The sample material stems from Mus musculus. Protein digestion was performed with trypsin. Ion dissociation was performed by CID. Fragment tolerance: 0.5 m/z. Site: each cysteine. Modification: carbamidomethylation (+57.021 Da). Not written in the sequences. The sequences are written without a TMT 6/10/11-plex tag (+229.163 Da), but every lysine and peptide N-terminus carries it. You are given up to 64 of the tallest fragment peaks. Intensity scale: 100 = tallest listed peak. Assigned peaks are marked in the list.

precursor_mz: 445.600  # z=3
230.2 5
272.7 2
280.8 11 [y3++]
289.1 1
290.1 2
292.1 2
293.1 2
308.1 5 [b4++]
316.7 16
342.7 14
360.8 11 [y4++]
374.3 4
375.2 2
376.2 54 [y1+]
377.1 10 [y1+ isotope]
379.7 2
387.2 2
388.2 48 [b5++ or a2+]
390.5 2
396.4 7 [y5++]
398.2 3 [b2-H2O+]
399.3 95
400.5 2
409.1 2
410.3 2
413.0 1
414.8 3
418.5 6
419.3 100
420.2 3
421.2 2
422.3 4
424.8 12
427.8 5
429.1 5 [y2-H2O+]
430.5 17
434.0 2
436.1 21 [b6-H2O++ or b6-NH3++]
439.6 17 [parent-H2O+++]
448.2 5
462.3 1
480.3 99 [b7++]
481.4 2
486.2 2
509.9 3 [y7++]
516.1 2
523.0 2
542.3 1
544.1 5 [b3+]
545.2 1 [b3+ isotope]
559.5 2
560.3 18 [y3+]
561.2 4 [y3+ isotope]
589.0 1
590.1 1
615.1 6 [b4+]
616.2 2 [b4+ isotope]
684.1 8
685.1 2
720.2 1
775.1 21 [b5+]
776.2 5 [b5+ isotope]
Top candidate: SVQACLAK - very high
Elemental formula: C52[13C]8H105N13[15N]2O16S | Theoretical neutral mass: 1333.7794 Da | Share of listed intensity explained: 51% | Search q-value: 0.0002 | From protein: DmX-like protein 2 (Dmxl2, Q8BPN8) | Location: 917-924 | Species: Mus musculus | Neutral mass: 1333.778 Da | Order taken from the database: V2-Q3, L6-A7